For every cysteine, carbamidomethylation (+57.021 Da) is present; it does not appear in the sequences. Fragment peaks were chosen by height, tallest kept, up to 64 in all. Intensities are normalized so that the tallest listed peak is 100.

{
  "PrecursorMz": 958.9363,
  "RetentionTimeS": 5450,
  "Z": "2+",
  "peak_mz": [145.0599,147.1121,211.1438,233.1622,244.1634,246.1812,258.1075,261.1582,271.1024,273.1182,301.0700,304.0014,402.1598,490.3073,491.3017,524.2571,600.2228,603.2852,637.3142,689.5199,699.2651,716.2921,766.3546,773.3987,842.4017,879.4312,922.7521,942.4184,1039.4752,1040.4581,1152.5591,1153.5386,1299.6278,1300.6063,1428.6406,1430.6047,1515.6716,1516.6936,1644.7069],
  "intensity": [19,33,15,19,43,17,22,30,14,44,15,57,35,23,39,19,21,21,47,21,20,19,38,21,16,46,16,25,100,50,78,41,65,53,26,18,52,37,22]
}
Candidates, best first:
* SGQESEFLCLEFDEVK (confidence 99%)
Elemental formula: C83H125N19O31S
Share of listed intensity explained: 47%
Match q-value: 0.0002
Species: Bos taurus
Annotation: y8 (1039.4752) | y9 (1152.5591) | y10 (1299.6278) | y5 (637.3142) | y7 (879.4312) | b3 (273.1182) | y6 (766.3546) | b4 (402.1598) | y1 (147.1121) | int. FL (261.1582) | int. QE (258.1075) | b6-H2O (600.2228) | int. FL-CO (233.1622) | b2 (145.0599) | y2 (246.1812)

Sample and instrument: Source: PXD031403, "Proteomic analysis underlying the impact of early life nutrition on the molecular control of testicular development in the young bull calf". organism=Bos taurus. Sample details: material: testes parenchyma. The proteins were cleaved with trypsin. The measurements used Q Exactive as the mass spectrometer and HCD for fragmentation.